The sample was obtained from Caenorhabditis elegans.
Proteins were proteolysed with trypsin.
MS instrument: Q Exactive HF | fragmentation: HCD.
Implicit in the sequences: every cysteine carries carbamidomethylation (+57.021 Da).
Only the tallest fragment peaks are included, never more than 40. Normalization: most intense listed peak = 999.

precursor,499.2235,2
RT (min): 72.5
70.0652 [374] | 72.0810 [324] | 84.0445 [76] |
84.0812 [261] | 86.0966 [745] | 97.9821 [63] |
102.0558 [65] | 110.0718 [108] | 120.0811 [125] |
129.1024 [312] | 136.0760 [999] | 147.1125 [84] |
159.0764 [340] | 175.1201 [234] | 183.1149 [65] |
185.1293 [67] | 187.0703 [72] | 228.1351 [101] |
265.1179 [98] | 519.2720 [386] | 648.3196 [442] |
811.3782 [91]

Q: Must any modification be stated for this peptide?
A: No modification to report.

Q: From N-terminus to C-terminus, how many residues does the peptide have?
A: 8 residues long.

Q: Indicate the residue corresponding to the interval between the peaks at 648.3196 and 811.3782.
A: Observed difference: 163.0586. Matching residue: tyrosine (Y). Residue mass: 163.0633.

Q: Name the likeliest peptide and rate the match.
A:
  DAYEALCR	firm

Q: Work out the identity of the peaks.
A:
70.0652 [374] [n/a] | 72.0810 [324] [n/a] | 84.0445 [76] [immonium E-H2O] |
84.0812 [261] [n/a] | 86.0966 [745] [immonium L/I] | 97.9821 [63] [n/a] |
102.0558 [65] [immonium E] | 110.0718 [108] [n/a] | 120.0811 [125] [n/a] |
129.1024 [312] [n/a] | 136.0760 [999] [immonium Y] | 147.1125 [84] [n/a] |
159.0764 [340] [a2] | 175.1201 [234] [y1] | 183.1149 [65] [n/a] |
185.1293 [67] [internal-AL] | 187.0703 [72] [b2] | 228.1351 [101] [n/a] |
265.1179 [98] [n/a] | 519.2720 [386] [y4] | 648.3196 [442] [y5] |
811.3782 [91] [y6]

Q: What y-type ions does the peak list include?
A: y1, y4, y5 and y6.